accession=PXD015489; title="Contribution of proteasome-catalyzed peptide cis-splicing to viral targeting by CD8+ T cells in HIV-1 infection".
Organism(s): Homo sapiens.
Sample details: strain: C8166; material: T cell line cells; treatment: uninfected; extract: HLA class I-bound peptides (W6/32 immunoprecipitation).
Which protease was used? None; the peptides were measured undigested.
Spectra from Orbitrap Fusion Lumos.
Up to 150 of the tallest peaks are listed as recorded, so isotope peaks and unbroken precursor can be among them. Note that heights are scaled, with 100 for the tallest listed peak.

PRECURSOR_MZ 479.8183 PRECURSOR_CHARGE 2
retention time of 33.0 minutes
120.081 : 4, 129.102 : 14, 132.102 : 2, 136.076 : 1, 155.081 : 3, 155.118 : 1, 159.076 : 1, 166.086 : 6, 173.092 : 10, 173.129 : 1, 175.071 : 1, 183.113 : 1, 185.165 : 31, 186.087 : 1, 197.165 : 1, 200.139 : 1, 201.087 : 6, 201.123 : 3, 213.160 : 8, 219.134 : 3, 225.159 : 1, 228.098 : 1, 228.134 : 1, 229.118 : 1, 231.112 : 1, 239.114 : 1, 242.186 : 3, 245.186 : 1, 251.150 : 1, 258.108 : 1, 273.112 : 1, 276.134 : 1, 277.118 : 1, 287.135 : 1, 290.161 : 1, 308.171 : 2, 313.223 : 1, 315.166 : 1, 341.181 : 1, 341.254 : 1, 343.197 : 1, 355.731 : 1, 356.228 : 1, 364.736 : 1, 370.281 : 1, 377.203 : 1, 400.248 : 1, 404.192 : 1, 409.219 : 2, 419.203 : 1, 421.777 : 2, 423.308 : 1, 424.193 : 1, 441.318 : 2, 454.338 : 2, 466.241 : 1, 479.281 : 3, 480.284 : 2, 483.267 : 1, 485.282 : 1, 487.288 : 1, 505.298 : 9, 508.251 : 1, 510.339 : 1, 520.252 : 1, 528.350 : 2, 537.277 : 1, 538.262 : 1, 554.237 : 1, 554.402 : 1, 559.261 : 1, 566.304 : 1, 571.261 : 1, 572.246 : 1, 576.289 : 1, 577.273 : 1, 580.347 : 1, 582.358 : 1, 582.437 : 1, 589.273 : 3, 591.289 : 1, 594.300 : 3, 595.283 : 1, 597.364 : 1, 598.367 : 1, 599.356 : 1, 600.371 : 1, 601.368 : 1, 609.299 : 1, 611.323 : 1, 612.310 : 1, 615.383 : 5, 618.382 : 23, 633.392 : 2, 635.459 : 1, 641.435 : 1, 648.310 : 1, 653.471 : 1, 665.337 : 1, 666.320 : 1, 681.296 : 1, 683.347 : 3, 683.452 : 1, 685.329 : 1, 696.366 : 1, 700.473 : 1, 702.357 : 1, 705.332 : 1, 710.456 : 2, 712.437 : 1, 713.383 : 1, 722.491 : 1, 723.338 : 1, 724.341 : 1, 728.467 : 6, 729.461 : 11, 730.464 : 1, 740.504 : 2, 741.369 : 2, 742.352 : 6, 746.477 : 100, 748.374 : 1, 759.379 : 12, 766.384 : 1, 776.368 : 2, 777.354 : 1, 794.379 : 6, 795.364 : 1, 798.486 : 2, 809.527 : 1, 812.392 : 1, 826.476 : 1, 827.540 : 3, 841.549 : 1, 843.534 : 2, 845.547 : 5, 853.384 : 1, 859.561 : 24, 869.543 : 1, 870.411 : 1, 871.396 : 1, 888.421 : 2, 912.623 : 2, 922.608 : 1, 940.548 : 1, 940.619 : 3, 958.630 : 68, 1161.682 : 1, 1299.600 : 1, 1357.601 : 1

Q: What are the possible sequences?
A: VIKIKASSL
Conf.: very high, 99%

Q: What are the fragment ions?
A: y1 = 132.102; y2 = 219.134; y4 = 377.203; y5 = 505.298; y6 = 618.382; y7 = 746.477; y8 = 859.561; b2 = 213.160; b3 = 341.254; b4 = 454.338; b5 = 582.437; b6 = 653.471; b7 = 740.504; b8 = 827.540; y2-H2O = 201.123; y5-H2O = 487.288; y6-H2O = 600.371; y7-H2O = 728.467; y7-H2O 2+ = 364.736; y8-H2O = 841.549; b6-H2O = 635.459; b7-H2O = 722.491; b8-H2O = 809.527; a2 = 185.165; prec = 958.630; internal AS = 159.076; internal SS = 175.071; internal KA = 200.139; internal IK = 242.186; internal IKA = 313.223; internal KIK = 370.281; internal KIKA = 441.318
Likely also present: AEGIHTGQF (2+), giving y1 = 166.086; b2 = 201.087; b3 = 258.108; b5 = 508.251; y5 = 589.273; b6 = 609.299; b7 = 666.320; y6 = 702.357; y7 = 759.379; b8 = 794.379; y8 = 888.421